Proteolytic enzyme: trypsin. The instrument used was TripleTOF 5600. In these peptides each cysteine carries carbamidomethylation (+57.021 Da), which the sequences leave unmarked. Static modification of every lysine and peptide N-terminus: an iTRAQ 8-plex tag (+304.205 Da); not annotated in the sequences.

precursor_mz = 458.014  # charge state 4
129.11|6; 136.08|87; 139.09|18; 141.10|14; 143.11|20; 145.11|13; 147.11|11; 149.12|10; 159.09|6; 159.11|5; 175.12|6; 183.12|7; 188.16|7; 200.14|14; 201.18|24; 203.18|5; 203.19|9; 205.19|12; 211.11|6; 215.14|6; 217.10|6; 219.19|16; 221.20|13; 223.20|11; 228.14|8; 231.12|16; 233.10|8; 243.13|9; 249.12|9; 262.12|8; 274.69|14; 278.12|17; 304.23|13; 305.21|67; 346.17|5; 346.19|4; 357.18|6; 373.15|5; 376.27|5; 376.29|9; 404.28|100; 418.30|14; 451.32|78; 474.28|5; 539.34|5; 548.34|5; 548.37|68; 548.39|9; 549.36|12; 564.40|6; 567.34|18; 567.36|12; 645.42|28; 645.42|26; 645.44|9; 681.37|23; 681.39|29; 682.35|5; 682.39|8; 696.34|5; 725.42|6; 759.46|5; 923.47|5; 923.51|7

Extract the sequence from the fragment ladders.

The precursor m/z of 458.014 at charge 4+ translates to a neutral mass of 1828.027 Da.

From the C-terminus, the y series, with water plus one proton (19.018) as its origin:
y1 451.32: +432.30 = K(+304.21)
y2 548.37: +97.05 = P
y3 645.42: +97.05 = P
y4 759.46: +114.04 = N
End of the y ladder to MH+: 1069.57 = residues not identified by this step

b ladder (N-terminus first), start = proton (1.007):
b1 404.28: +403.27 = V with the terminal +304.21
b2 567.34: +163.06 = Y
b3 681.39: +114.05 = N
b5 923.51: +242.12 = a mass that would fit E + L/I, or N + Q

Between the cleavages of b 923.51 and y 759.46, by the precursor mass: 147.07 = F

These singly charged ions give only part of the sequence: VYN<242.12>FNPPK.

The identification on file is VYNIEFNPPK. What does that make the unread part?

IE accounts for the 242.12 gap (calc. 242.127).
The whole peptide comes to 1828.034 Da, against 1828.027 measured.

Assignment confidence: near certain, 99%
Fragment matches: Y immonium at 136.08, int(IE) at 243.13, y2++ at 274.69, cleaved tag at 305.21, int(NIE) at 357.18, a1 at 376.29, b1 at 404.28, y1 at 451.32, y2 at 548.37, b2 at 567.34, y3 at 645.42, b3 at 681.39, y4 at 759.46, b5 at 923.51